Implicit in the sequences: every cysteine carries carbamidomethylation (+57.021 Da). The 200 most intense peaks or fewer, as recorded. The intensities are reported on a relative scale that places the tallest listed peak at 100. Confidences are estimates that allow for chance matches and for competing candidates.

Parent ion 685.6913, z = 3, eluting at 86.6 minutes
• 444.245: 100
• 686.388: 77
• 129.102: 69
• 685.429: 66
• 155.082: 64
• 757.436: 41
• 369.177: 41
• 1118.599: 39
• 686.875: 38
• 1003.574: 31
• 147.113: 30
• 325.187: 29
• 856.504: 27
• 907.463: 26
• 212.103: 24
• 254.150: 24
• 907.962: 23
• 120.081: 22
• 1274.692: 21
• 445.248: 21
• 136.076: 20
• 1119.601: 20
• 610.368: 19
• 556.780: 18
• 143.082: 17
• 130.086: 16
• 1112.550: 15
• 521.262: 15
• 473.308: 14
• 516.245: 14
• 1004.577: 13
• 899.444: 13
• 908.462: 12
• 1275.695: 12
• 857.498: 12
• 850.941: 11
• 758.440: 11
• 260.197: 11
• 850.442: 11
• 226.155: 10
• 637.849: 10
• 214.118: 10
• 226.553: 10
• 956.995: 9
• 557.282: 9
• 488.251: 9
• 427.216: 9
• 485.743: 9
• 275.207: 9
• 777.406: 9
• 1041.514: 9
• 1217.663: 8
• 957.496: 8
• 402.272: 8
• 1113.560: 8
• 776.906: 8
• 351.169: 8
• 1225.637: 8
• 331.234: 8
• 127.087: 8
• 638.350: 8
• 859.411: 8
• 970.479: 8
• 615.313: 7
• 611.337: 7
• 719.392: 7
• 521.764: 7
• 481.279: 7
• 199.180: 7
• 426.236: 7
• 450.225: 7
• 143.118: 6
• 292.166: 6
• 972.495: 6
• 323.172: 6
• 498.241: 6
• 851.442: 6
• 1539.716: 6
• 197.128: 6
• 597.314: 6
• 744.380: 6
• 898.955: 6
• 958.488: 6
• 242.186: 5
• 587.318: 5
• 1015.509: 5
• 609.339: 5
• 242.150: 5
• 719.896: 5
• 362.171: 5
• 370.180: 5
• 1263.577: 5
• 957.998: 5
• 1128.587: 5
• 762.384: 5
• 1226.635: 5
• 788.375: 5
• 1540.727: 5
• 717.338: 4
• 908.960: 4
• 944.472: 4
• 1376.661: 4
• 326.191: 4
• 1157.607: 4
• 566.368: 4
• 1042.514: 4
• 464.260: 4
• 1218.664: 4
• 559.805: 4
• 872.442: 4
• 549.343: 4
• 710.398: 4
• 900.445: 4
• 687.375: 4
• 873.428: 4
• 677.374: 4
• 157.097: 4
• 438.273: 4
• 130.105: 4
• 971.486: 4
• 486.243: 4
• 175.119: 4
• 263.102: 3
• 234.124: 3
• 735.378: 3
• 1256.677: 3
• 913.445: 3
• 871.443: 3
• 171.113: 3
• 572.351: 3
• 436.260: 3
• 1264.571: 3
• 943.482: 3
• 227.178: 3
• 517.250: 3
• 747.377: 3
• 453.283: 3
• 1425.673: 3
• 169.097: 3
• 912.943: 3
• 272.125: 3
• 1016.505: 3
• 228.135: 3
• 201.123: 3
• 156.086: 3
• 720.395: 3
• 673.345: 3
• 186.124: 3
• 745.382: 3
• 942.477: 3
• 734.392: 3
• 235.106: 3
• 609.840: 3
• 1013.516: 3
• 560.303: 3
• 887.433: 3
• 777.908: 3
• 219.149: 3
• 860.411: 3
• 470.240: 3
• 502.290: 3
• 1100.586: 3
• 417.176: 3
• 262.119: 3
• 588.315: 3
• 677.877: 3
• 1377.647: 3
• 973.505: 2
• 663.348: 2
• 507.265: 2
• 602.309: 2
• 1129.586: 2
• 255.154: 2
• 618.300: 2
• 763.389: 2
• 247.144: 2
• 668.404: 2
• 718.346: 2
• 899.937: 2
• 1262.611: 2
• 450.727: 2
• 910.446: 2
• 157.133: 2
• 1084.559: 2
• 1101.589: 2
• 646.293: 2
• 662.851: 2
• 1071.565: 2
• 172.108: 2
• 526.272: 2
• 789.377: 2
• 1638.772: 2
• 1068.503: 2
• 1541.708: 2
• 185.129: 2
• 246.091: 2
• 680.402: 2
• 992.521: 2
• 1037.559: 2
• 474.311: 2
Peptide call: AAVNFDLLDRMEELYKK (99%)
Mods: none | Precursor error: +0.7 ppm | Backbone bonds with an ion: 11 of 16 | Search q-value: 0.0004 | Taxon: Fervidobacterium pennivorans | Observed mass: 2054.052 Da | Stretches of unproven order: L8-E12, E13-L14
Interpreted peaks: y1 (147.113); y2 (275.207); y3 (438.273); y5 (680.402); y10^2+ (662.851); y11^2+ (719.392); y12^2+ (776.906); y13^2+ (850.442); y14^2+ (907.463); y15^2+ (956.995); y16^2+ (992.521); b2 (143.082); b3 (242.150); y1-H2O (129.102); y1-NH3 (130.086); y14-NH3^2+ (898.955); F immonium (120.081); Y immonium (136.076); y1-H2O isotope (130.105); y10^2+ isotope (663.348); y11^2+ isotope (719.896); y11^2+ 2nd isotope (720.395); y12^2+ isotope (777.406); y12^2+ 2nd isotope (777.908); y13^2+ isotope (850.941); y13^2+ 2nd isotope (851.442); y14^2+ isotope (907.962); y14^2+ 2nd isotope (908.462); y14^2+ 3rd isotope (908.960); y15^2+ isotope (957.496); y15^2+ 2nd isotope (957.998)

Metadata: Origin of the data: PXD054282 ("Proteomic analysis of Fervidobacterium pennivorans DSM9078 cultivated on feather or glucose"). This sample is of Fervidobacterium pennivorans DSM 9078 origin. Digestion of the proteins employed trypsin. Which instrument? Orbitrap Exploris 480.